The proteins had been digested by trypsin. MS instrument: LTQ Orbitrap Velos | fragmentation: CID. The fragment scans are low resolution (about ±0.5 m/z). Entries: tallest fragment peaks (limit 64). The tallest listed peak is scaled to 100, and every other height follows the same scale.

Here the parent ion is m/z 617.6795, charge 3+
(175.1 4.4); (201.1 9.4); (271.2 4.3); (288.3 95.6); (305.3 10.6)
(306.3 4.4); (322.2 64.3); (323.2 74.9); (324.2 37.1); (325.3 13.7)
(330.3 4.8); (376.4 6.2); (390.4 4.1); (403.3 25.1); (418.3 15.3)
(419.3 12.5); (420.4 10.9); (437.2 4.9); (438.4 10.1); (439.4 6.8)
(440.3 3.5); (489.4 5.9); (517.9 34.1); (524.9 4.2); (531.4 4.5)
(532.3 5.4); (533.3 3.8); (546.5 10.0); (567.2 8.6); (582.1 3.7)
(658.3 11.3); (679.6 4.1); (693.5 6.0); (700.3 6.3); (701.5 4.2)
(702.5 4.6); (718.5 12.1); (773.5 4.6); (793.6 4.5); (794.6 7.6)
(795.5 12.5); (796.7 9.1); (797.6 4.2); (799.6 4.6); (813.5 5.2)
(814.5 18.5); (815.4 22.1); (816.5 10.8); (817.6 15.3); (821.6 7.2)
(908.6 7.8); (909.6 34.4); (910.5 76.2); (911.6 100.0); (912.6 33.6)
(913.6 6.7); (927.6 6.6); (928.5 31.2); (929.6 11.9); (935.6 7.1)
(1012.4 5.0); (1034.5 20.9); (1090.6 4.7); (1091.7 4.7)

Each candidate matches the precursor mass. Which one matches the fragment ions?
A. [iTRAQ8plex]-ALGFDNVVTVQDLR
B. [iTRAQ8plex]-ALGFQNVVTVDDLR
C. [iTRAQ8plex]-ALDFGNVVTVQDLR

B. Matched b and y fragment ions: 9 for A, 13 for B and 7 for C.

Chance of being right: 99%
Ion assignments: y1+ (175.1) | y2+ (288.3) | y3+ (403.3) | y6+ (718.5) | y7+ (817.6) | b1+ (376.4) | b2+ (489.4) | b3+ (546.5) | b4+ (693.5) | b5+ (821.6) | b6+ (935.6) | b7+ (1034.5) | b7++ (517.9) | y2-NH3+ (271.2) | b12-H2O++ (773.5)